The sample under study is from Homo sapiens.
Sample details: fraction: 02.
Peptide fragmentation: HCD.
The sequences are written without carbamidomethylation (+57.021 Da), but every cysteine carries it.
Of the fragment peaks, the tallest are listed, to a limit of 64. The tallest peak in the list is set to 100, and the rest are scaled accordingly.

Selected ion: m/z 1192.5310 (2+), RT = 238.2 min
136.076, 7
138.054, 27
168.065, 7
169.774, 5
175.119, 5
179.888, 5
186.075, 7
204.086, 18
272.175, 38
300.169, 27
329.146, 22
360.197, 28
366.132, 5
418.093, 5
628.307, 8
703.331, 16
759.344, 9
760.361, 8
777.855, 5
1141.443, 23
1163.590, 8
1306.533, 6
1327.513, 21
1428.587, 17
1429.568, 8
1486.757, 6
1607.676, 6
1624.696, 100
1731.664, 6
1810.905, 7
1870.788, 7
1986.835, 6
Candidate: WIVDNMPVTWCYDVEDGQR picked at isotope +1
Estimated probability: 0.90
Formula: C105H151N27O33S2; Calculated mass: 2382.0409 Da; Share of listed intensity explained: 69%; Cleavages seen: 9 of 18; Protein: Transmembrane 9 superfamily member 2 (TM9SF2, Q99805); Location: 154-172; Neutral mass: 2383.047 Da (M+1 peak)
Labelled peaks: 136.08 = imm(Y); 175.12 = y1+; 272.18 = a2+; 300.17 = b2+; 329.15 = int. VDN; 360.20 = y3+; 628.31 = b5+; 703.33 = y6+; 759.34 = b6+; 1141.44 = y9+; 1327.51 = y10+; 1428.59 = y11+; 1607.68 = y13-NH3+; 1624.70 = y13+